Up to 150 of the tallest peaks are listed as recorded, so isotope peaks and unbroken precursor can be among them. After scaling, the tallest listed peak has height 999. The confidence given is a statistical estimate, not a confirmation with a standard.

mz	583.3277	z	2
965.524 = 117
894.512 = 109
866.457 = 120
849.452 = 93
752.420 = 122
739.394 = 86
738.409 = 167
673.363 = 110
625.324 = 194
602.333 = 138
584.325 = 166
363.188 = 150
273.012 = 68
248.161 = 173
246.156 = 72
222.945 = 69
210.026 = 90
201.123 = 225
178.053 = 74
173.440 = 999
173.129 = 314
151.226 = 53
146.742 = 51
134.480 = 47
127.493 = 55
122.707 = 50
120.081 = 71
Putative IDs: {"SLVQLYVDTK": "99%"}
Modifications: none
Chemical formula: C53H88N12O17
Theoretical neutral mass: 1164.6390 Da
Intensity explained: 39%
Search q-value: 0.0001
From protein: Intraflagellar transport protein 122 homolog (Ift122, Q6NWV3)
Protein positions: 777-786
Observed mass: 1164.641 Da
Order not shown by the fragments: S1-L2, Y6-V7, T9-K10
Fragment assignments:
a(2) 173.13
b(2) 201.12
y(2) 248.16
y(3) 363.19
y(5) 625.32
y(6) 738.41
y(7)-17 849.45
y(7) 866.46
y(8) 965.52

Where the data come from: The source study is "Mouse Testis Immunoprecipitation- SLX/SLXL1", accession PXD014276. Source organism: Mus musculus. Cleaved with trypsin. Fragmentation technique: HCD.